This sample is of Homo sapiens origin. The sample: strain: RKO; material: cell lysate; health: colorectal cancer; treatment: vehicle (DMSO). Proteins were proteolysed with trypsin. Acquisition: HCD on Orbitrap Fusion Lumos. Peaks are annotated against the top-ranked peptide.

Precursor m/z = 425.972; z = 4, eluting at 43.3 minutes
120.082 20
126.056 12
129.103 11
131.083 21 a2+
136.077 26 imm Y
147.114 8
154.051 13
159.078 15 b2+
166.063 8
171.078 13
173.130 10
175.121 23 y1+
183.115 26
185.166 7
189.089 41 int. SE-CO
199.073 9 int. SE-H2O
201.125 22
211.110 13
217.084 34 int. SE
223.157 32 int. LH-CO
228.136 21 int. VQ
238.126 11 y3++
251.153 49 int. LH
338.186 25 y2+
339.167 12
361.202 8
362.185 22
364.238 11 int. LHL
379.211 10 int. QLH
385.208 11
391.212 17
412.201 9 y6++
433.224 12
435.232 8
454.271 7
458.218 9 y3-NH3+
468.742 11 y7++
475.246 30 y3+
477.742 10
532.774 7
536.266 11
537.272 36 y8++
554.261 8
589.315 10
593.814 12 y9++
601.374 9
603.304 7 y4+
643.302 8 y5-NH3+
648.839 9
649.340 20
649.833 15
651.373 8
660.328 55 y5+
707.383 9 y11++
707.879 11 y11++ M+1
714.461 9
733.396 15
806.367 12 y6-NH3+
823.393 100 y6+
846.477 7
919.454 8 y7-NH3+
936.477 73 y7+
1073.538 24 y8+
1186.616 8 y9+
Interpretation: ASEVQLHLYGQHYR - 99%
PTMs: none; Chemical formula: C76H113N23O22; Explained intensity: 65%; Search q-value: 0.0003; Organism: Homo sapiens; Measured neutral mass: 1699.859 Da; Residues the ladder does not order: A1-S2, V4-Q5